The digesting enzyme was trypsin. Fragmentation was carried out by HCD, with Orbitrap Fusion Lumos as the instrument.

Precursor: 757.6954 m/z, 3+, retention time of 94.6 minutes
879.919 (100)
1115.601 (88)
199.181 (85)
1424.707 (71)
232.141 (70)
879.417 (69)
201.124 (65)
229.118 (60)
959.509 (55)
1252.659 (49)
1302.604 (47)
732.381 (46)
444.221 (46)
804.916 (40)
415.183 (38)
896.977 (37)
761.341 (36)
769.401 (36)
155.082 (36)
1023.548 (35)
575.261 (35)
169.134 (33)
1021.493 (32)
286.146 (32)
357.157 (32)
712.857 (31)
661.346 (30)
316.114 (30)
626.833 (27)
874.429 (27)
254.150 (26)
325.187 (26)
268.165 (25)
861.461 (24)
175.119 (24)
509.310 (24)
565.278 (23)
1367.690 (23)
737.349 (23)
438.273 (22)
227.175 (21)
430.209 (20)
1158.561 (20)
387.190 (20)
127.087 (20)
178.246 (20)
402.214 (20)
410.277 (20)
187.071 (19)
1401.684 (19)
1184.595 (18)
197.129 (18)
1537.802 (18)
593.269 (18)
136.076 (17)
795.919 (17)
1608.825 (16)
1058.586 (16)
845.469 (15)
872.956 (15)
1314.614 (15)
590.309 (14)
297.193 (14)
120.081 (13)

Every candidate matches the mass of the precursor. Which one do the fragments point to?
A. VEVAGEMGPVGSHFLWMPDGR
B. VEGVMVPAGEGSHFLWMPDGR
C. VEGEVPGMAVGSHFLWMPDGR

Candidate C. Matched b and y ions by option: 11 for A, 10 for B and 13 for C.

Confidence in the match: 0.99
Annotation: 120.08 is imm F | 175.12 is y1 | 201.12 is a2 | 229.12 is b2 | 232.14 is y2 | 254.15 is internal-VPG | 316.11 is internal-EGE | 357.16 is internal-PGMA | 387.19 is a4 | 415.18 is b4 | 444.22 is y4 | 575.26 is y5 | 761.34 is y6 | 874.43 is y7 | 879.42 is y16^2 | 879.92 is y16^2 M+1 | 1021.49 is y8 | 1158.56 is y9 | 1302.60 is y11 | 1401.68 is y12
Likely interfering peptide: IIGPVALAIGDHGVNIAAMQVGR (3+), giving 227.18 is b2 | 590.31 is y5 | 661.35 is y6 | 732.38 is y7 | 845.47 is y8 | 959.51 is y9 | 1058.59 is y10 | 1115.60 is y11 | 1252.66 is y12 | 1367.69 is y13 | 1424.71 is y14 | 1537.80 is y15 | 1608.83 is y16